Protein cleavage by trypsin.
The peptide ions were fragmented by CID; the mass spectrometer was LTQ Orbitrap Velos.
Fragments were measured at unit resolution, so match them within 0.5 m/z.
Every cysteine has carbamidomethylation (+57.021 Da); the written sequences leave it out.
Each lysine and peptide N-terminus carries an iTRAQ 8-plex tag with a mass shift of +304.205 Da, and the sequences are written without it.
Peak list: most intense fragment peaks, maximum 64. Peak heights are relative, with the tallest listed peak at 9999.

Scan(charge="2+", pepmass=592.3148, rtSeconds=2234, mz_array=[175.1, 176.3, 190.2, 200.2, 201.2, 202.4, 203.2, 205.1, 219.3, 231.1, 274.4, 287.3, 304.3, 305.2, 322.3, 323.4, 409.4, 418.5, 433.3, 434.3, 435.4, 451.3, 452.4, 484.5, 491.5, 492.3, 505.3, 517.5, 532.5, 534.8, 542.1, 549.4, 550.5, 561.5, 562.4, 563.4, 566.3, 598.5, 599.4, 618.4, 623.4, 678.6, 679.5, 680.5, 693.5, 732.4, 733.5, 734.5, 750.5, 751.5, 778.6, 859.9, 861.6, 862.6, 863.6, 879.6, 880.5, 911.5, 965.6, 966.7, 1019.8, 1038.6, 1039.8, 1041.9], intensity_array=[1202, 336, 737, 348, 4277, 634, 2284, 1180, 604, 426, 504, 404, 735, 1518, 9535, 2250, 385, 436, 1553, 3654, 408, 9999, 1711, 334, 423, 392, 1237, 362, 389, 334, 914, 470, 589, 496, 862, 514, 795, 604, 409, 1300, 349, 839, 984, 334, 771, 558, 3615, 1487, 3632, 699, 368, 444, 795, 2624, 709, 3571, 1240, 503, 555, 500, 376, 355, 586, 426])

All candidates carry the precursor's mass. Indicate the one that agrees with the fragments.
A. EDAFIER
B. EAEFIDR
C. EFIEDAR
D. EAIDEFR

Selected: D, EAIDEFR.

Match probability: 99%
Ions assigned:
175.1: y1
322.3: y2
451.3: y3
566.3: y4
679.5: y5
750.5: y6
434.3: b1
505.3: b2
618.4: b3
733.5: b4
862.6: b5
304.3: y2-H2O
305.2: y2-NH3
433.3: y3-H2O
732.4: y6-H2O
435.4: b1 iso1
452.4: y3 iso1
680.5: y5 iso1
734.5: b4 iso1
751.5: y6 iso1
863.6: b5 iso1